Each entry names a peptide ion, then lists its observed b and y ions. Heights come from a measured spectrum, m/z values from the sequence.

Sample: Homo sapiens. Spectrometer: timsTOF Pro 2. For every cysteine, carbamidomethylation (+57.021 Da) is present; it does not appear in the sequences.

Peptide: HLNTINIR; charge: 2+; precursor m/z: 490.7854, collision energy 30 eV
251.1503 194 b2
402.2459 82 y3
515.3300 201 y4
579.3250 313 b5
616.3777 477 y5
693.3679 82 b6
730.4206 999 y6
843.5047 388 y7

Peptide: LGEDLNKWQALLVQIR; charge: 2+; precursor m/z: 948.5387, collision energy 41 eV
288.2030 383 y2
415.1823 414 b4
416.2616 999 y3
515.3300 106 y4
528.2664 584 b5
628.4141 128 y5
642.3093 128 b6
741.4981 521 y6
770.4043 723 b7
812.5353 457 y7
940.5938 117 y8
956.4836 414 b8
1084.5422 446 b9
1126.6731 797 y9
1155.5793 478 b10
1268.6633 574 b11
1381.7474 670 b12
1480.8158 266 b13

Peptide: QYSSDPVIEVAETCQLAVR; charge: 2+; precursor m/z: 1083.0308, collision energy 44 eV
458.3085 730 y4
581.2202 922 b5
586.3671 538 y5
746.3978 730 y6
777.3414 999 b7
847.4454 500 y7
976.4880 749 y8
1118.5364 461 b10
1189.5735 500 b11
1275.6361 192 y11
1419.6638 192 b13
1584.8414 250 y14

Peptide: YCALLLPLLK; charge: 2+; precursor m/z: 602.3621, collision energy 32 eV
260.1969 61 y2
324.1013 708 b2
395.1384 297 b3
470.3337 999 y4
508.2224 61 b4
583.4178 333 y5
621.3065 151 b5
696.5018 333 y6
734.3906 375 b6
809.5859 236 y7
880.6230 593 y8
1040.6537 212 y9

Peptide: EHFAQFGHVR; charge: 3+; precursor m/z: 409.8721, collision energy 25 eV
267.1088 321 b2
274.1874 293 y2
308.1717 671 y5++
407.7196 250 y7++
411.2463 193 y3
414.1772 999 b3
468.2677 892 y4
485.2143 271 b4
613.2729 78 b5
615.3362 407 y5
743.3947 150 y6
814.4318 178 y7

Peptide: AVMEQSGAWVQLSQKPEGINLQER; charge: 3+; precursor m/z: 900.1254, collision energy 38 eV
431.1959 129 b4
528.2776 440 y9++
559.2545 494 b5
592.3251 677 y10++
699.8704 666 y12++
756.4125 365 y13++
774.3451 311 b8
820.4418 247 y14++
869.9760 236 y15++
960.4244 333 b9
963.0156 967 y16++
998.5342 247 y17++
1027.0449 118 y18++
1055.5480 999 y9
1059.4928 376 b10
1070.5609 387 y19++
1134.5902 569 y20++
1199.1115 483 y21++
1264.6317 258 y22++
1639.8762 215 y14

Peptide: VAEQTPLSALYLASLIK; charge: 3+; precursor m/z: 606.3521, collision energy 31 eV
428.2140 445 b4
460.3130 120 y4
529.2617 120 b5
531.3501 253 y5
644.4341 819 y6
807.4975 999 y7
897.4677 132 b9
920.5815 120 y8
991.6187 301 y9
1078.6506 614 y10
1173.6150 301 b11

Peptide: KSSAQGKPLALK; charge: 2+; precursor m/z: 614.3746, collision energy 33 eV
331.2340 250 y3
374.2034 489 b4
541.3708 271 y5
559.2834 239 b6
687.3784 315 b7
726.4872 261 y7
854.5458 510 y8
897.5153 999 b9
968.5524 565 b10
1012.6149 239 y10

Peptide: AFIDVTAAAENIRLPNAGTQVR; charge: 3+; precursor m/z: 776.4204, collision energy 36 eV
219.1128 924 b2
332.1969 728 b3
447.2238 738 b4
546.2922 196 b5
556.3202 439 y10++
560.3151 747 y5
612.8622 364 y11++
631.3522 196 y6
647.3399 430 b6
669.8837 551 y12++
718.3770 93 b7
734.4050 532 y13++
745.3951 392 y7
769.9235 551 y14++
789.4141 383 b8
805.4421 990 y15++
840.9606 691 y16++
842.4479 514 y8
860.4512 560 b9
891.4845 831 y17++
941.0187 644 y18++
955.5320 355 y9
998.5322 392 y19++
1055.0742 999 y20++
1216.6208 318 b12
1372.7219 93 b13
1609.8768 383 y15

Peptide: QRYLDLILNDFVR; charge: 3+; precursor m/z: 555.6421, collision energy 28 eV
421.2558 666 y3
536.2827 155 y4
650.3256 488 y5
676.3413 262 b5
763.4097 844 y6
789.4254 999 b6
902.5094 476 b7

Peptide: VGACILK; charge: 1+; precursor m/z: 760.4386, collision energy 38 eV
228.1343 444 b3
260.1969 500 y2
373.2809 527 y3
388.1649 999 b4
501.2490 314 b5
614.3331 527 b6

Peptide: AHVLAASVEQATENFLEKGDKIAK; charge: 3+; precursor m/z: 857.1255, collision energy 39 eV
209.1033 479 b2
308.1717 999 b3
331.2340 125 y3
380.2398 370 y7++
421.2558 442 b4
459.3289 52 y4
492.2929 786 b5
501.3031 166 y9++
503.7694 286 b10++
539.2880 276 b11++
563.3300 619 b6
574.3559 57 y5
574.8373 213 y10++
589.8118 245 b12++
631.3774 328 y6
631.8588 375 y11++
650.3621 370 b7
654.3331 229 b13++
746.9039 250 y13++
749.4305 323 b8
759.4723 213 y7
782.4225 250 y14++
784.8888 343 b15++
846.4518 260 y15++
878.4730 359 b9
888.5149 151 y8
910.9731 229 y16++
960.5073 349 y17++
1001.5990 120 y9
1004.0233 125 y18++
1006.5316 317 b10
1039.5419 177 y19++
1056.0238 114 b20++
1075.0604 624 y20++
1077.5687 302 b11
1131.6024 307 y21++
1148.6674 140 y10
1178.6165 52 b12
1181.1366 213 y22++
1212.1318 172 b23++
1262.7103 114 y11
1391.7529 276 y12
1421.7019 52 b14
1492.8005 57 y13
1563.8376 52 y14
1568.7704 245 b15
1691.8962 62 y15

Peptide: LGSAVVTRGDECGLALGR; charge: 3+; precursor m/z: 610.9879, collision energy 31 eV
258.1448 460 b3
329.1819 250 b4
416.2616 260 y4
529.3456 110 y5
586.3671 609 y6
602.2986 290 y11++
652.8224 609 y12++
702.3566 789 y13++
746.3978 629 y7
751.8908 999 y14++
787.4094 220 y15++
830.9254 539 y16++
859.4362 589 y17++
875.4404 529 y8
1245.5892 500 b12

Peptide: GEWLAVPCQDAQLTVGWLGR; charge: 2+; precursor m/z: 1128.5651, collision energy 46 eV
373.1506 164 b3
486.2347 657 b4
557.2719 794 b5
588.3253 329 y5
656.3402 999 b6
788.4413 137 y7
1029.5840 137 y9
1355.6049 520 b12
1600.7900 137 y14